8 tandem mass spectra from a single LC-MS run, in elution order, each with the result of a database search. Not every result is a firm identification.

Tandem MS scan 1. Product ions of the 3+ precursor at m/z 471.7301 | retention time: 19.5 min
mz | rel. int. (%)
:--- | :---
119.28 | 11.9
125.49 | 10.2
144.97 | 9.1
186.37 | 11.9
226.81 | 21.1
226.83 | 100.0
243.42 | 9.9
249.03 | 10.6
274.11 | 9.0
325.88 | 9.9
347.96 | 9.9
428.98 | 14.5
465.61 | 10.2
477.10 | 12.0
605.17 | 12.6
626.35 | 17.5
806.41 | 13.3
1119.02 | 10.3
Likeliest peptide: not identified

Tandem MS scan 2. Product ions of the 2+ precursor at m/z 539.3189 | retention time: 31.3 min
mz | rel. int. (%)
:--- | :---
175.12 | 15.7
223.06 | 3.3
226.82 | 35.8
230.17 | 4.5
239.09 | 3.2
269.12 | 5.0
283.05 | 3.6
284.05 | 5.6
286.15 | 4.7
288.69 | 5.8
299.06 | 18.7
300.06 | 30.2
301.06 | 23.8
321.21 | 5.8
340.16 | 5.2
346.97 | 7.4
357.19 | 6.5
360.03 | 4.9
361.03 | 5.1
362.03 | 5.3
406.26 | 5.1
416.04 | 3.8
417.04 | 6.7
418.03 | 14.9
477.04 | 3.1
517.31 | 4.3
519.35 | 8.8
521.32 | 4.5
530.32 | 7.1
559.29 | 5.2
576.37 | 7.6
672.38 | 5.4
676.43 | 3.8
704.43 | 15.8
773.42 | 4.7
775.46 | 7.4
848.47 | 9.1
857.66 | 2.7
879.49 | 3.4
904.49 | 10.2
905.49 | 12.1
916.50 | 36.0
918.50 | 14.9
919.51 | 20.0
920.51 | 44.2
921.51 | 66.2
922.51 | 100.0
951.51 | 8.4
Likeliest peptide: [TMTpro]-TLGQAQR
Confidence: 0.90
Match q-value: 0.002
Species: Bdellovibrio bacteriovorus
Order not shown by the fragments: none
Fragment assignments: 175.12 is y(1)+, 559.29 is y(5)+, 672.38 is y(6)+, 406.26 is b(1)+, 519.35 is b(2)+, 576.37 is b(3)+, 704.43 is b(4)+, 775.46 is b(5)+, 286.15 is y(2)-NH3+, 357.19 is y(3)-NH3+, 676.43 is a(4)+, 530.32 is precursor-H2O++

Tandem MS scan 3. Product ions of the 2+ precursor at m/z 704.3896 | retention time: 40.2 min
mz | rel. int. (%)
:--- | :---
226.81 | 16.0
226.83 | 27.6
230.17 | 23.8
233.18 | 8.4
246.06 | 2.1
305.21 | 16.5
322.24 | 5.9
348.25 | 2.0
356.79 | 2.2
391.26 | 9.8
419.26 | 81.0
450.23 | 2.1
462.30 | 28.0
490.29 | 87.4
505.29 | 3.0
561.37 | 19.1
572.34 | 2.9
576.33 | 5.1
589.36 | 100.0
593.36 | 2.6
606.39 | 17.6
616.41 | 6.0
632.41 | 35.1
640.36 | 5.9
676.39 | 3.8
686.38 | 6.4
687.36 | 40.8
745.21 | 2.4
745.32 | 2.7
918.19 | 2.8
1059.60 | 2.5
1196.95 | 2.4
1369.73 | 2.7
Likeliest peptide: unknown

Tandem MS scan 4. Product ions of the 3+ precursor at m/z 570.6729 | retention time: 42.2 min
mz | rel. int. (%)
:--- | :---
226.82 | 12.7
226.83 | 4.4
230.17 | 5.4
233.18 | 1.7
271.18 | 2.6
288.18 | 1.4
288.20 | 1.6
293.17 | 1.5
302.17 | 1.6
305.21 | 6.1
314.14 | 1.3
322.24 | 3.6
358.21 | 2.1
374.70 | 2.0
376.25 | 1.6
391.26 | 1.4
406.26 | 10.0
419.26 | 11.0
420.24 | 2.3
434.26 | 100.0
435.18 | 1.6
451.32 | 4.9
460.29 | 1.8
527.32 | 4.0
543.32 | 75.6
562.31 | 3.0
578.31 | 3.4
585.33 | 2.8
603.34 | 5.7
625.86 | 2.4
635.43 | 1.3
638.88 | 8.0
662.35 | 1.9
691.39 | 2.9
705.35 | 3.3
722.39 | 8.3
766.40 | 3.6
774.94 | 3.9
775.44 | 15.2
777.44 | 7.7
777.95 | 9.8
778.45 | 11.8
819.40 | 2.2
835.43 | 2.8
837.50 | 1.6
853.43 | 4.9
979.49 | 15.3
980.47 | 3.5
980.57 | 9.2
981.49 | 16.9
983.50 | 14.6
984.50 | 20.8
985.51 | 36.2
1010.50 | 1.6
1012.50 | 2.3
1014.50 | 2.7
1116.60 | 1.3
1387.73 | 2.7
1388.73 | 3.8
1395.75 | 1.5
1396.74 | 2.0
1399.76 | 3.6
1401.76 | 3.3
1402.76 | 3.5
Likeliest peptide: not identified

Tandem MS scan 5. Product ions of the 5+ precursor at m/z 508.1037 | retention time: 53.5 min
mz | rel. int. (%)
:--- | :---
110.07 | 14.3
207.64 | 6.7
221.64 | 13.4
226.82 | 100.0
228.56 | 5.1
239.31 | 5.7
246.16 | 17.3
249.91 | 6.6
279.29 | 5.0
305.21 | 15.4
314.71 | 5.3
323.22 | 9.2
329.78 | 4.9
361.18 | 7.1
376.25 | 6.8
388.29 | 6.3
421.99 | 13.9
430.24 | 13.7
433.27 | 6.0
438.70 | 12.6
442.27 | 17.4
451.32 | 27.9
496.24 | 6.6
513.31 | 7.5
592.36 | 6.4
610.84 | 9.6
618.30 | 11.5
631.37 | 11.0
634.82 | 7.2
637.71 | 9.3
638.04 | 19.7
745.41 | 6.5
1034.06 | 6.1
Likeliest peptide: unassigned

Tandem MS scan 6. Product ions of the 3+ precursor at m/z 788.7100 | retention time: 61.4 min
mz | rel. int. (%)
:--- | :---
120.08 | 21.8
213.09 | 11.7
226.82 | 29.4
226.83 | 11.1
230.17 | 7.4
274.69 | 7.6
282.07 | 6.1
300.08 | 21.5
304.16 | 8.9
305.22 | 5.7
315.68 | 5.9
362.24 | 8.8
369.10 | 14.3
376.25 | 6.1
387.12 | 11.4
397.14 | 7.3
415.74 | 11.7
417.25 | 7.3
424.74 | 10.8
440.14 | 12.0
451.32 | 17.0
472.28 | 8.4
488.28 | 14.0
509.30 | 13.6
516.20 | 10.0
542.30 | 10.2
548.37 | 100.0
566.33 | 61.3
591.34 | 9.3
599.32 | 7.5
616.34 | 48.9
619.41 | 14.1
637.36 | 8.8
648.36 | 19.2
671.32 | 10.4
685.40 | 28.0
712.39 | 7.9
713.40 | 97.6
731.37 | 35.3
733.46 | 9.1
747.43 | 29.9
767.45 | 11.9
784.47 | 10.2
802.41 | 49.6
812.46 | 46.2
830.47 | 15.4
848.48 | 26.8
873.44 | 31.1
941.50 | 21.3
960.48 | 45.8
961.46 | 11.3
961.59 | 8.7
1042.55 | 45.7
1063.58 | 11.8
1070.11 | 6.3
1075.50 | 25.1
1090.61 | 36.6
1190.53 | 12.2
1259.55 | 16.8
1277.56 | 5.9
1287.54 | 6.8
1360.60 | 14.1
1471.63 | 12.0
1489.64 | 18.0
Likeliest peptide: unidentified

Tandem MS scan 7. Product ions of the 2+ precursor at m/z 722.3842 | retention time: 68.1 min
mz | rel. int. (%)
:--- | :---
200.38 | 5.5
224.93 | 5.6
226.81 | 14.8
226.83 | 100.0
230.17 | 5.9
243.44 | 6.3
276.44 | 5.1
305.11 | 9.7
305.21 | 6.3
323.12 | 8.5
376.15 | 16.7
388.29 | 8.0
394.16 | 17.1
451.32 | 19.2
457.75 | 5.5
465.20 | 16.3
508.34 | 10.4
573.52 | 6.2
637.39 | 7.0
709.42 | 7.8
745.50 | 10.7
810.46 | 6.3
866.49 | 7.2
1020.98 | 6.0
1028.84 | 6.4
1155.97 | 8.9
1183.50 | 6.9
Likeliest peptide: none found

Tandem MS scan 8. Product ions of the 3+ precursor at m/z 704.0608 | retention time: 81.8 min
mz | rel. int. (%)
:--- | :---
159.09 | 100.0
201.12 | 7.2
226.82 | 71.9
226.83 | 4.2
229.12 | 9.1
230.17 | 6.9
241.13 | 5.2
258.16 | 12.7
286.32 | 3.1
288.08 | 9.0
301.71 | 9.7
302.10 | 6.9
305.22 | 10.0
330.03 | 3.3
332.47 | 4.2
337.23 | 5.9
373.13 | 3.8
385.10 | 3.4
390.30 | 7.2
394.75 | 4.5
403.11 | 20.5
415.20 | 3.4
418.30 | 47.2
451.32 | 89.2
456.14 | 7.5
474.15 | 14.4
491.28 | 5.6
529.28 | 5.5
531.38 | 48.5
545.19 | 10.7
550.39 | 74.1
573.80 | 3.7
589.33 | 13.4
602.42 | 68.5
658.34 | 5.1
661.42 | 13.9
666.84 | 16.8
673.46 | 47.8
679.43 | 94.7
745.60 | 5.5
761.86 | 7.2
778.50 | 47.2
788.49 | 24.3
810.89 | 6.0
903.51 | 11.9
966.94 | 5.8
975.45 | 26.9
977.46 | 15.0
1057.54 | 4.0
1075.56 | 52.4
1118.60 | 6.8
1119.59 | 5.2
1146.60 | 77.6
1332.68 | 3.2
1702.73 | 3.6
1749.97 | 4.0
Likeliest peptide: unidentified

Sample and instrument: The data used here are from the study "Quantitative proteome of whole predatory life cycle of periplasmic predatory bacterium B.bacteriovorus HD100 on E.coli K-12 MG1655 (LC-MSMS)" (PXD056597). In terms of species, the sample is from Bdellovibrio bacteriovorus HD100. Sample conditions: strain: HD100 and K-12 MG1655; material: cell pellet; genotype: wild type; medium: Ca/HEPES buffer. The proteins had been digested by trypsin. Instrument for these spectra: Orbitrap Fusion Lumos.